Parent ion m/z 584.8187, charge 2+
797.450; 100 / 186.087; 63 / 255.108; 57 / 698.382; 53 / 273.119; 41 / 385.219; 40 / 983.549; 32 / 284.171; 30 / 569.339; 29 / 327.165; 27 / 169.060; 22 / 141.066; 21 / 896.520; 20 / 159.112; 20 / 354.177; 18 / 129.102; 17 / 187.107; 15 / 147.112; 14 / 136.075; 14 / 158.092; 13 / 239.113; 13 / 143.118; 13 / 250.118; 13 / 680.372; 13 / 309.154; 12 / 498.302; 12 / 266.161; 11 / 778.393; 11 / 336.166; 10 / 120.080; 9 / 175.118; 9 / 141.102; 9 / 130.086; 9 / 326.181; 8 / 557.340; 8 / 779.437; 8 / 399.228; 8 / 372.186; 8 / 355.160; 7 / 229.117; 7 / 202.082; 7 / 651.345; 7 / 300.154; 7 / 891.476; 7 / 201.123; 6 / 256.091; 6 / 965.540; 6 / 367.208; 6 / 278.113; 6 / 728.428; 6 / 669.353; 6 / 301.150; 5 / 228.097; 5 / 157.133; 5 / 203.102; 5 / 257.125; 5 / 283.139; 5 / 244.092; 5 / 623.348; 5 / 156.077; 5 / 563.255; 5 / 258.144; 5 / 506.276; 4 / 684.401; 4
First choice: ANSVVEAITHK (confident)
Theoretical neutral mass: 1167.6248 Da; Bond coverage: 9 of 10; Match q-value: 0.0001
Peak labels: 797.450 -> y_7, 186.087 -> b_2, 255.108 -> b_3-H2O, 698.382 -> y_6, 273.119 -> b_3, 385.219 -> y_3, 983.549 -> y_9, 284.171 -> y_2, 569.339 -> y_5, 169.060 -> b_2-NH3, 896.520 -> y_8, 159.112 -> SV-CO internal, 354.177 -> b_4-H2O, 129.102 -> y_1-H2O, 187.107 -> SV internal, 147.112 -> y_1, 158.092 -> a_2, 239.113 -> TH internal, 680.372 -> y_6-H2O, 498.302 -> y_4, 266.161 -> y_2-H2O, 130.086 -> y_1-NH3, 779.437 -> y_7-H2O, 399.228 -> y_7^2, 372.186 -> b_4, 355.160 -> b_4-NH3, 229.117 -> VE internal, 202.082 -> NS internal, 300.154 -> VEA internal, 201.123 -> VE-CO internal, 256.091 -> b_3-NH3, 965.540 -> y_9-H2O, 367.208 -> y_3-H2O, 301.150 -> NSV internal, 283.139 -> NSV-H2O internal

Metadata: The sample material stems from Marchantia polymorpha. Proteins were proteolysed with trypsin. Mass spectrometer: Orbitrap Exploris 480. Fragmentation method: HCD.